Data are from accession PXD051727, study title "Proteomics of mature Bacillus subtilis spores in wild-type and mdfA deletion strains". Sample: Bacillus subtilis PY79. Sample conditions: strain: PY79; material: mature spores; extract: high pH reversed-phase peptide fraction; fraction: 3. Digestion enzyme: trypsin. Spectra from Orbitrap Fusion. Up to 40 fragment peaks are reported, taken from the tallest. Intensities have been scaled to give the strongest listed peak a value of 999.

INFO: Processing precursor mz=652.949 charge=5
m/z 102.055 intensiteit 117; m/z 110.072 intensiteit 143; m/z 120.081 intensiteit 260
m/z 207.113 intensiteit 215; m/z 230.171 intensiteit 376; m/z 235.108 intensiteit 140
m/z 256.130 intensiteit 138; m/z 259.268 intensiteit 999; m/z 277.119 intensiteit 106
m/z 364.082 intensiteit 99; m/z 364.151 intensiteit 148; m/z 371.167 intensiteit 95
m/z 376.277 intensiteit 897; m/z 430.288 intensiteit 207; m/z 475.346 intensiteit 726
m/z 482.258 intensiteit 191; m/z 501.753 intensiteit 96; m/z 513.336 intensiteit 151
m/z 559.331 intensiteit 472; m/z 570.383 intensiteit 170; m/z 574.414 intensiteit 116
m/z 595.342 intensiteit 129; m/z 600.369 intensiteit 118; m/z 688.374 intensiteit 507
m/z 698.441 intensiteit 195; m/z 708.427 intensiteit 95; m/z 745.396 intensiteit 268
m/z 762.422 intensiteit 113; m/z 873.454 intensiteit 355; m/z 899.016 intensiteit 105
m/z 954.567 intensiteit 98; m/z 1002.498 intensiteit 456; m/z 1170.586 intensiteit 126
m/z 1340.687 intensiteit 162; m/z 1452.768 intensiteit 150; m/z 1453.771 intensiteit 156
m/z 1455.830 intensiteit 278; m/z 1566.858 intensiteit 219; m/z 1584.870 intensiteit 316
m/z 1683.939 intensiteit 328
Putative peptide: (tmt)-SLEEGQEVSFEIVEGNRGPQASNVVK(tmt) [0.99]
Theoretical neutral mass: 3259.7090 Da
Bonds covered: 13 of 25
Source protein: Cold shock protein CspD (cspD, P51777)
Species: Bacillus subtilis
Precursor neutral mass: 3259.709 Da
Residues the ladder does not order: S1-L2, V8-E11, G15-N23
Labelled peaks:
m/z 102.055 intensiteit 117 imm(E); m/z 110.072 intensiteit 143 ?; m/z 120.081 intensiteit 260 imm(F)
m/z 207.113 intensiteit 215 internal SF-CO; m/z 230.171 intensiteit 376 cleaved tag; m/z 235.108 intensiteit 140 internal SF
m/z 256.130 intensiteit 138 ?; m/z 259.268 intensiteit 999 ?; m/z 277.119 intensiteit 106 internal FE
m/z 364.082 intensiteit 99 ?; m/z 364.151 intensiteit 148 internal SFE; m/z 371.167 intensiteit 95 ?
m/z 376.277 intensiteit 897 y1; m/z 430.288 intensiteit 207 b2; m/z 475.346 intensiteit 726 y2
m/z 482.258 intensiteit 191 ?; m/z 501.753 intensiteit 96 ?; m/z 513.336 intensiteit 151 ?
m/z 559.331 intensiteit 472 b3; m/z 570.383 intensiteit 170 ?; m/z 574.414 intensiteit 116 y3
m/z 595.342 intensiteit 129 ?; m/z 600.369 intensiteit 118 ?; m/z 688.374 intensiteit 507 b4
m/z 698.441 intensiteit 195 ?; m/z 708.427 intensiteit 95 ?; m/z 745.396 intensiteit 268 b5
m/z 762.422 intensiteit 113 ?; m/z 873.454 intensiteit 355 b6; m/z 899.016 intensiteit 105 y15++
m/z 954.567 intensiteit 98 ?; m/z 1002.498 intensiteit 456 b7; m/z 1170.586 intensiteit 126 b9-H2O
m/z 1340.687 intensiteit 162 ?; m/z 1452.768 intensiteit 150 ?; m/z 1453.771 intensiteit 156 ?
m/z 1455.830 intensiteit 278 y12; m/z 1566.858 intensiteit 219 y13-H2O; m/z 1584.870 intensiteit 316 y13
m/z 1683.939 intensiteit 328 y14